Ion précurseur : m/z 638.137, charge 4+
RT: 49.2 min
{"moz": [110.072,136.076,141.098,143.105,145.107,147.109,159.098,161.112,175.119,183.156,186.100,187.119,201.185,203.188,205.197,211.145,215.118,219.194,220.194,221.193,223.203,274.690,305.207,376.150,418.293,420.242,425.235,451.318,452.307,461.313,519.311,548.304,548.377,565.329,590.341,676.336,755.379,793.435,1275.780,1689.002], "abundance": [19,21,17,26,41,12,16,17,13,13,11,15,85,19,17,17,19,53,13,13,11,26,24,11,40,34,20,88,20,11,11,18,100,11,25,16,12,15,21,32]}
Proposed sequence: [iTRAQ8plex]-DVAIK[iTRAQ8plex]EPLVDVVDPK[iTRAQ8plex] (high, 90%)
Modifications: an iTRAQ 8-plex tag on the N-terminus, an iTRAQ 8-plex tag on K5 and an iTRAQ 8-plex tag on K15
Elemental formula: C95[13C]21H197N26[15N]3O33
Calculated monoisotopic mass: 2548.5244 Da
Explained intensity: 32%
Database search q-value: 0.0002
Observed mass: 2548.519 Da
Residues the ladder does not order: I4-D10, V11-D13
Annotated peaks:
548.377	y2
451.318	y1
420.242	b1
1689.002	b10
274.690	y2++
590.341	b3
519.311	b2

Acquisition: The sample material stems from Homo sapiens. Sample conditions: strain: Calu-3; material: cells. Proteins were digested with trypsin. The instrument used was TripleTOF 5600.